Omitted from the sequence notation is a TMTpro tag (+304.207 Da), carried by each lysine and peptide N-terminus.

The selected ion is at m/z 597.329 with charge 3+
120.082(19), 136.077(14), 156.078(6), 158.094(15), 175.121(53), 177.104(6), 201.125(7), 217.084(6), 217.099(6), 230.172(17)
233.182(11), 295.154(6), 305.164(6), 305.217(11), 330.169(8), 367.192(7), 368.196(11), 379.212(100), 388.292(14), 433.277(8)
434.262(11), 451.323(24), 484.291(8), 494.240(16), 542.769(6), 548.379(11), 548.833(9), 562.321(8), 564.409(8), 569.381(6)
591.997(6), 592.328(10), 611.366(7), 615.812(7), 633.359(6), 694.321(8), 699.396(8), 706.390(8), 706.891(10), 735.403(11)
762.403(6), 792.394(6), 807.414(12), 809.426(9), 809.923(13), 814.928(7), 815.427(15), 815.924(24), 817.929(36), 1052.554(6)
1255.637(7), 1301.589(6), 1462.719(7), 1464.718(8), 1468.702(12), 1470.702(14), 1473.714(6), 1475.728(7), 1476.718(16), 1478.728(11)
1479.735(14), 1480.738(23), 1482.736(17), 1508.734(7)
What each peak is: 175.121 y(1) +R, 379.212 y(3) +GF, 494.240 y(4) +D, 694.321 y(6) +AE, 434.262 b(1) +E, 548.833 b(4)++ +TKE, 706.390 b(7)++ +AED, 158.094 y(1)-NH3, 305.164 y(2)-NH3, 120.082 imm F, 305.217 whole tag, 706.891 b(7)++ 13C
Top hit: ETKEAEDGFR
How sure: 99%
Also possible: nothing close
PTMs: only the fixed ones
Explained intensity: 33%

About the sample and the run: Sample species: Mus musculus. The sample: run type: fraction series; material: neocortex; fraction: basic pH fraction 42. The protease used was trypsin. Fragmentation: HCD; instrument: Orbitrap Exploris 480.